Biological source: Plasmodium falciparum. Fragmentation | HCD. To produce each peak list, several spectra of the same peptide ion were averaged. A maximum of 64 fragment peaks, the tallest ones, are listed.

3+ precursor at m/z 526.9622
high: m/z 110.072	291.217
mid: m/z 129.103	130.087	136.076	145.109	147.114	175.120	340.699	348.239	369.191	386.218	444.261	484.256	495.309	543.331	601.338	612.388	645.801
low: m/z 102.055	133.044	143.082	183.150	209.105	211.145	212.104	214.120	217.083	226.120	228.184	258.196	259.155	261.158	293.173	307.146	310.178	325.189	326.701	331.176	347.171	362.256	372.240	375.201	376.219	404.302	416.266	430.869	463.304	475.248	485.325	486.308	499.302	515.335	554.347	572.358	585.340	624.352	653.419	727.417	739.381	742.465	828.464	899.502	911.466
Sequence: [+144.1021]-EGLVHATDILPNR
ID confidence: near certain
Modifications: an iTRAQ 4-plex tag on the N-terminus | Calculated monoisotopic mass: 1577.8647 Da | Matched intensity: 50% | Bond coverage: 10 of 12
Peaks accounted for:
102.055	imm(E)
110.072	imm(H)
145.109	cleaved tag
175.120	y1
183.150	int. LP-CO
209.105	int. HA
211.145	int. LP
212.104	int. PN
217.083	int. TD
325.189	int. LPN
331.176	b2
340.699	b5 2+
369.191	y3-NH3
376.219	b6 2+
386.218	y3
416.266	a3
444.261	b3
475.248	b8-H2O 2+
484.256	b8 2+
499.302	y4
515.335	a4
543.331	b4
612.388	y5
727.417	y6
828.464	y7
899.502	y8